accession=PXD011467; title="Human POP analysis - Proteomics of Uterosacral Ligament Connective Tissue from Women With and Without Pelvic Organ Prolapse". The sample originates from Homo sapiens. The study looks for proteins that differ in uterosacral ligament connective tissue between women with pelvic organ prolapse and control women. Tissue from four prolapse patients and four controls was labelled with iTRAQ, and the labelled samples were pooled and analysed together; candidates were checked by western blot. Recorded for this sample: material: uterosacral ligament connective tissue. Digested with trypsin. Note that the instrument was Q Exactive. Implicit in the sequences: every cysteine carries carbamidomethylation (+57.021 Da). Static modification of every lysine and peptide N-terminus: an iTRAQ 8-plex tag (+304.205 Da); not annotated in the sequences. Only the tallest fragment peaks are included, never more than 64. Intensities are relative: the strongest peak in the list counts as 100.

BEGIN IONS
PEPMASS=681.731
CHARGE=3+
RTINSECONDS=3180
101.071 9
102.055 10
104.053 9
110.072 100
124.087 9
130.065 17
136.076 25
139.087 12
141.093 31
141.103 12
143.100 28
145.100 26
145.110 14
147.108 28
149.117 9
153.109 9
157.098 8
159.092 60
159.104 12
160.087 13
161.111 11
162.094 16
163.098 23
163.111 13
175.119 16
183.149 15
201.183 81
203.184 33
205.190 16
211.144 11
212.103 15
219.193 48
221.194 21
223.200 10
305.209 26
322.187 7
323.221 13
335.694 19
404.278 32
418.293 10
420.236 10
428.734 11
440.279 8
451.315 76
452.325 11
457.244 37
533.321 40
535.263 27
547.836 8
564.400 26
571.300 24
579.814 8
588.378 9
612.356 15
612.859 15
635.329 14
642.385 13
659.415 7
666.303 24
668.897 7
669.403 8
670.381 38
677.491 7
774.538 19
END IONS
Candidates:
- VEHWGLDQPLLK	0.99
Modified residues: only the fixed ones | Elemental formula: C81[13C]14H151N23[15N]2O24 | Monoisotopic mass: 2042.1774 Da | Matched intensity: 42% | Bond coverage: 10 of 11 | Organism: Homo sapiens | Residues the ladder does not order: L6-D7
Assignments: 451.315: y1, 564.400: y2, 677.491: y3, 774.538: y4, 404.278: b1, 533.321: b2, 670.381: b3, 335.694: b3 2+, 428.734: b4 2+, 457.244: b5 2+, 571.300: b7 2+, 635.329: b8 2+, 642.385: a3, 101.071: immonium Q, 102.055: immonium E, 110.072: immonium H, 159.092: immonium W, 305.209: whole tag